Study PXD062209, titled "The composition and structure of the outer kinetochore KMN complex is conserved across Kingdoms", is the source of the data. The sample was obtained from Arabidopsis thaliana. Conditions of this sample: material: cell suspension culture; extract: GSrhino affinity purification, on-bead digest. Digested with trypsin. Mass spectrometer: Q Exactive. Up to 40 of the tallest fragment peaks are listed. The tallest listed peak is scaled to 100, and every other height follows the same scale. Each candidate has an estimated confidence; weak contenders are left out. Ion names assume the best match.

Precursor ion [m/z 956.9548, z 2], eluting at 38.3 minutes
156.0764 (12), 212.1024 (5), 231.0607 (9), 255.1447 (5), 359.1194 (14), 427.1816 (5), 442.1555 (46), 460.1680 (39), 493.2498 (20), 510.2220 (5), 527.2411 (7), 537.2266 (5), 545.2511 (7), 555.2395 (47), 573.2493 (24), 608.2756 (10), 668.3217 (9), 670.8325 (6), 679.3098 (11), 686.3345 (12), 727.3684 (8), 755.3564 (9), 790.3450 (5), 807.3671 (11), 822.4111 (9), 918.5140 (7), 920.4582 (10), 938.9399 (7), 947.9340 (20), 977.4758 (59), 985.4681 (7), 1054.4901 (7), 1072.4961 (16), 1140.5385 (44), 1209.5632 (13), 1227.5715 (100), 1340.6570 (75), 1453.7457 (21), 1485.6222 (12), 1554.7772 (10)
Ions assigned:
156.0764: y1
255.1447: y2
493.2498: y4
608.2756: y5
679.3098: y6
807.3671: y7
920.4582: y8
977.4758: y9
1140.5385: y10
1227.5715: y11
1340.6570: y12
670.8325: y12^2
1453.7457: y13
727.3684: y13^2
1554.7772: y14
231.0607: b2
359.1194: b3
460.1680: b4
573.2493: b5
686.3345: b6
790.3450: y7-NH3
1209.5632: y11-H2O
442.1555: b4-H2O
555.2395: b5-H2O
668.3217: b6-H2O
755.3564: b7-H2O
545.2511: a5
Top hit: DDQTLLSYGLQADHTVH
Probability correct: 0.99
Competing matches: none close
Mods: none | Monoisotopic mass: 1911.8963 Da | Mass error: -0.6 ppm | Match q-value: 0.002 | Observed mass: 1911.895 Da | Cleavage: one end was not made by the enzyme | Order taken from the database: H14-T15